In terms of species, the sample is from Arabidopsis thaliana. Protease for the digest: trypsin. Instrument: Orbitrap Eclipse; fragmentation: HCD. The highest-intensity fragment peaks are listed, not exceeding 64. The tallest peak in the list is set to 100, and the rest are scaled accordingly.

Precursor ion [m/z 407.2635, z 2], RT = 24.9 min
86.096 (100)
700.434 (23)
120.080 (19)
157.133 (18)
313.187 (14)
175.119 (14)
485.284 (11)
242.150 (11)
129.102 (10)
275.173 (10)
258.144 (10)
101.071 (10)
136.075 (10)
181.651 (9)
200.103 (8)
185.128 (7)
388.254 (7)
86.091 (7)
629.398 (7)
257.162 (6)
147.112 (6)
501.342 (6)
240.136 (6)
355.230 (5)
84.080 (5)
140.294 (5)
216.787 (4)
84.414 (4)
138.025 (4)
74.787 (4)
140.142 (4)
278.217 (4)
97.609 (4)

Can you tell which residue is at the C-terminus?
Lysine, symbol K.

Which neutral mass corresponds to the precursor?
Computed: 812.512 Da. Method: (m/z − 1.00728) × 2.

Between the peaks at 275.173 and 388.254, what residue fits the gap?
Spacing 113.081 -> leucine or isoleucine (L/I), residue mass 113.084.

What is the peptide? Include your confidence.
IAQILQK
Conf.: almost certain, 99%

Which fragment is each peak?
| m/z | ion |
|---|---|
| 147.112 | y1 |
| 275.173 | y2 |
| 388.254 | y3 |
| 501.342 | y4 |
| 629.398 | y5 |
| 700.434 | y6 |
| 185.128 | b2 |
| 313.187 | b3 |
| 129.102 | y1-H2O |
| 257.162 | y2-H2O |
| 258.144 | y2-NH3 |
| 157.133 | a2 |
| 200.103 | int. AQ |
| 242.150 | int. QI |
| 84.080 | immonium K-NH3 |
| 86.096 | immonium L/I |
| 101.071 | immonium Q |

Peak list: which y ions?
y1, y2, y3, y4, y5 and y6.